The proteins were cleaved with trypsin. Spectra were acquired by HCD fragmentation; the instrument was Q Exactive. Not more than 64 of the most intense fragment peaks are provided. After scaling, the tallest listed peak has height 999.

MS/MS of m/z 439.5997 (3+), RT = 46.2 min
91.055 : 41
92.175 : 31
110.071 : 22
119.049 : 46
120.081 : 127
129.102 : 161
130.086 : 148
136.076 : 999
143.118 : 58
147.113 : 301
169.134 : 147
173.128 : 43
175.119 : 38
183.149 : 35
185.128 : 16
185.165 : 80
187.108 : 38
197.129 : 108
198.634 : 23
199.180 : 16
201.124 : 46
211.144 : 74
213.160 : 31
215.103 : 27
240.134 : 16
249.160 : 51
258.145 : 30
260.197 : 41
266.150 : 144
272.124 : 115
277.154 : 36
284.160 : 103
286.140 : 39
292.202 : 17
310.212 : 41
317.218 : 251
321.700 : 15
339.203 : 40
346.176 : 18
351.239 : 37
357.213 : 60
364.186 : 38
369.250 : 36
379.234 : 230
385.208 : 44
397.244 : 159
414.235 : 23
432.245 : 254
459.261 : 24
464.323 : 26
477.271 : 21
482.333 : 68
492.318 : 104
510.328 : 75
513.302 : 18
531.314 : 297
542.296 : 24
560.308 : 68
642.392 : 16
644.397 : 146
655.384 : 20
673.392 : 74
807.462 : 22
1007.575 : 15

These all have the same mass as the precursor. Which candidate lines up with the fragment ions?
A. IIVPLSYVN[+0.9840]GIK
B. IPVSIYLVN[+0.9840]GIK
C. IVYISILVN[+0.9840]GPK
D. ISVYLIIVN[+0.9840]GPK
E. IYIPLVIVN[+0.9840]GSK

B, which is IPVSIYLVN[+0.9840]GIK. Totals of matched b and y ions: 5 for A, 13 for B, 3 for C, 3 for D and 2 for E.

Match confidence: very high, 99%
What each peak is: y1 at 147.113, y2 at 260.197, y3 at 317.218, y4 at 432.245, y5 at 531.314, y6 at 644.397, y7 at 807.462, y9 at 1007.575, b2 at 211.144, b3 at 310.212, b4 at 397.244, b5 at 510.328, b6 at 673.392, y1-H2O at 129.102, y1-NH3 at 130.086, y4-H2O at 414.235, b3-H2O at 292.202, b4-H2O at 379.234, b5-H2O at 492.318, b6-H2O at 655.384, a2 at 183.149, a4 at 369.250, a5 at 482.333, int(PV-CO) at 169.134, int(SI-CO) at 173.128, int(LV-CO) at 185.165, int(VS) at 187.108, int(PV) at 197.129, int(SI) at 201.124, int(LV) at 213.160, int(VN[+0.9840]) at 215.103, int(IY-CO) at 249.160, int(PVS-H2O) at 266.150, int(VN[+0.9840]G) at 272.124, int(IY) at 277.154, int(PVS) at 284.160, int(N[+0.9840]GI) at 286.140, int(SIY-H2O) at 346.176, int(SIY) at 364.186, int(LVN[+0.9840]G) at 385.208, int(SIYL) at 477.271, int(PVSIY) at 560.308, imm Y at 136.076